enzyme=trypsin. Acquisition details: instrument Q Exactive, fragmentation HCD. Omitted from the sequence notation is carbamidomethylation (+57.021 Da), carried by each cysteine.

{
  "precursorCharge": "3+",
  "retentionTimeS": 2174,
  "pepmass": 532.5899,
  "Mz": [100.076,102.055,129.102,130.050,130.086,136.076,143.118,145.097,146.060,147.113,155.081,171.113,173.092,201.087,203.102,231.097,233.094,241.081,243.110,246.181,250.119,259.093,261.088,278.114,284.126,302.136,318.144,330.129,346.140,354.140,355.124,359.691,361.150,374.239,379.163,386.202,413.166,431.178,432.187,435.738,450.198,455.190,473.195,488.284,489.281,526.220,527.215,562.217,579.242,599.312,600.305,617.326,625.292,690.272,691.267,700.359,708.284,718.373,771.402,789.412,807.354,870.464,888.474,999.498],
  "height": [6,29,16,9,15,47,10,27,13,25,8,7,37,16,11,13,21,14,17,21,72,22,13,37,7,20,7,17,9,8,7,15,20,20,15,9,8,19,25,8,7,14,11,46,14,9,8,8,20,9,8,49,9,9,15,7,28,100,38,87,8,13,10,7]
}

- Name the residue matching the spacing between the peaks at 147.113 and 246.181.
  Gap: 99.068 | Match: valine (V) | Residue mass: 99.068

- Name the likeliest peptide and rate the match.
  NYTAEEVATENGAVK
ID confidence: almost certain
Competing matches: none

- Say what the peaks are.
  - imm(E), 102.06
- y1-H2O, 129.10
- y1-NH3, 130.09
- imm(Y), 136.08
- int VA-CO, 143.12
- int TA-CO, 145.10
- y1, 147.11
- int TA-H2O, 155.08
- int VA, 171.11
- int TA, 173.09
- int AE, 201.09
- int TE-CO, 203.10
- int TE, 231.10
- int EE-H2O, 241.08
- int NGA, 243.11
- y2, 246.18
- a2, 250.12
- int EE, 259.09
- b2-NH3, 261.09
- b2, 278.11
- int TAE-H2O, 284.13
- int TAE, 302.14
- int AEE, 330.13
- y7++, 359.69
- b3-H2O, 361.15
- y4, 374.24
- b3, 379.16
- y8-H2O++, 386.20
- int TAEE, 431.18
- b4-H2O, 432.19
- y9-H2O++, 435.74
- b4, 450.20
- y5, 488.28
- b5-NH3, 562.22
- b5, 579.24
- y6-H2O, 599.31
- y6-NH3, 600.31
- y6, 617.33
- b6-H2O, 690.27
- y7-H2O, 700.36
- b6, 708.28
- y7, 718.37
- y8-H2O, 771.40
- y8, 789.41
- b7, 807.35
- y9-H2O, 870.46
- y9, 888.47

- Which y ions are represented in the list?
  y1, y2, y4, y5, y6, y7, y8 and y9.